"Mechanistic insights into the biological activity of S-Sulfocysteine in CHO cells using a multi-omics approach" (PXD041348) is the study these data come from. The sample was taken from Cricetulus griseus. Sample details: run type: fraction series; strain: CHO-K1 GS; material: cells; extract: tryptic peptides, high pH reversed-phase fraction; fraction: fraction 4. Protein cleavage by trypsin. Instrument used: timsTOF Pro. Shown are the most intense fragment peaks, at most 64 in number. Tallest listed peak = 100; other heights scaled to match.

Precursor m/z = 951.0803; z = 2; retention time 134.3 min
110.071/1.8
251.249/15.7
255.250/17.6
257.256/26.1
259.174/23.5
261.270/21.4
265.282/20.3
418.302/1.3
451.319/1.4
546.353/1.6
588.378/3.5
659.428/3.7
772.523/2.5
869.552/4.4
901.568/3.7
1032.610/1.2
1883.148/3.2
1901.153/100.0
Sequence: [TMTpro]-LQILEMPLAHK[TMTpro]
Reliability: 0.90
Chemical formula: C75[13C]14H151N17[15N]4O21S | Mass error: -0.2 ppm | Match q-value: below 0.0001 | Neutral mass: 1900.146 Da | Stretches of unproven order: P7-A9
Fragment assignments: 110.071 = imm. H, 418.302 = b1, 451.319 = y1, 546.353 = b2, 588.378 = y2, 772.523 = b4, 869.552 = y5, 901.568 = b5, 1032.610 = b6, 1901.153 = p